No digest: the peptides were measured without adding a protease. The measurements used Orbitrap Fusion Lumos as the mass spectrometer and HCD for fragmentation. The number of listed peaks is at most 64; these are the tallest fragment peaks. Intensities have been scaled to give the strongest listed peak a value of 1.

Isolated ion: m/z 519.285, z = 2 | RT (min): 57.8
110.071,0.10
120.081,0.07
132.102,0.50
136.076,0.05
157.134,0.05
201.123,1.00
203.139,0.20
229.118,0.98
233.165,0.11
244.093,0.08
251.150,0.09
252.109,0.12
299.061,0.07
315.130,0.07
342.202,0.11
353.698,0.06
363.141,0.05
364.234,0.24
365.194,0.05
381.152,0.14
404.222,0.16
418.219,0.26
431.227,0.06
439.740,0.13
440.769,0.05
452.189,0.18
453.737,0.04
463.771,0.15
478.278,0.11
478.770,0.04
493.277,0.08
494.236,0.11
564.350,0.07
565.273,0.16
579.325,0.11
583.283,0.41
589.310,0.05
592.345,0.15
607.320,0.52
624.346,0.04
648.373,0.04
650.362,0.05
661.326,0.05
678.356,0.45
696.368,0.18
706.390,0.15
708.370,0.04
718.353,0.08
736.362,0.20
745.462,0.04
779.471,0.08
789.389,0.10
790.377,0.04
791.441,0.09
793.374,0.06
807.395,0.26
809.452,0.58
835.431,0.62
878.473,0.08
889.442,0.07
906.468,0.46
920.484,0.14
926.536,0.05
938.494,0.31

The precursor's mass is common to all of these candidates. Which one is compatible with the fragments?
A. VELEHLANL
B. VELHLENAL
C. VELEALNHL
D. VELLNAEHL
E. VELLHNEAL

Answer: E

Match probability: 0.99
Fragment assignments:
- 132.10: y1
- 203.14: y2
- 583.28: y5
- 696.37: y6
- 809.45: y7
- 938.49: y8
- 229.12: b2
- 342.20: b3
- 592.35: b5
- 706.39: b6
- 353.70: b6^2
- 835.43: b7
- 418.22: b7^2
- 906.47: b8
- 453.74: b8^2
- 565.27: y5-H2O
- 678.36: y6-H2O
- 791.44: y7-H2O
- 920.48: y8-H2O
- 889.44: b8-NH3
- 201.12: a2
- 564.35: a5
- 878.47: a8
- 244.09: internal NE
- 251.15: internal LH
- 252.11: internal HN
- 315.13: internal NEA
- 363.14: internal HNE-H2O
- 364.23: internal LLH
- 365.19: internal LHN
- 381.15: internal HNE
- 452.19: internal HNEA
- 478.28: internal LLHN
- 493.28: internal ELLH
- 494.24: internal LHNE
- 110.07: imm(H)